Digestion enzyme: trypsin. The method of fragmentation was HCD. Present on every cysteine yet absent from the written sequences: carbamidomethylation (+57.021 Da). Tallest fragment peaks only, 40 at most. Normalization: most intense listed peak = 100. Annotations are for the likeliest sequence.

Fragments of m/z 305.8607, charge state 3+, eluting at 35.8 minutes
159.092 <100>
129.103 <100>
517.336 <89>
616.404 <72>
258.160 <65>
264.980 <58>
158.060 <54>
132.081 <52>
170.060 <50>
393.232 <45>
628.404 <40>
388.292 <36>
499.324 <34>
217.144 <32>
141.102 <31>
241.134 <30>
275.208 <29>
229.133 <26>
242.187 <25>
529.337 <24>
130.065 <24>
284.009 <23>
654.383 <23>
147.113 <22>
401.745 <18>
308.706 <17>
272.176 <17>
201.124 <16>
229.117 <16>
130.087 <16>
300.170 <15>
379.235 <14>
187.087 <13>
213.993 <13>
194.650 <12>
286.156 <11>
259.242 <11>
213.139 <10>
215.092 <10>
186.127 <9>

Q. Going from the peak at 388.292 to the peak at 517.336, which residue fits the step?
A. The interval measures 129.044 and matches glutamate (E), residue mass 129.043.

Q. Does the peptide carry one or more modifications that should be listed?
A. Negative.

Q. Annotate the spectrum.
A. 147.113 is y1+ +K, 275.208 is y2+ +K, 388.292 is y3+ +L, 194.650 is y3++, 517.336 is y4+ +E, 616.404 is y5+ +V, 308.706 is y5++, 401.745 is y6++ +W, 300.170 is b2+ +IW, 129.103 is y1-H2O+, 130.087 is y1-NH3+, 499.324 is y4-H2O+, 393.232 is y6-NH3++, 272.176 is a2+, 159.092 is imm(W)

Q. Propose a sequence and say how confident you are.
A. IWVELKK
Confidence in the match: almost certain, 99%
Lower-ranked matches: none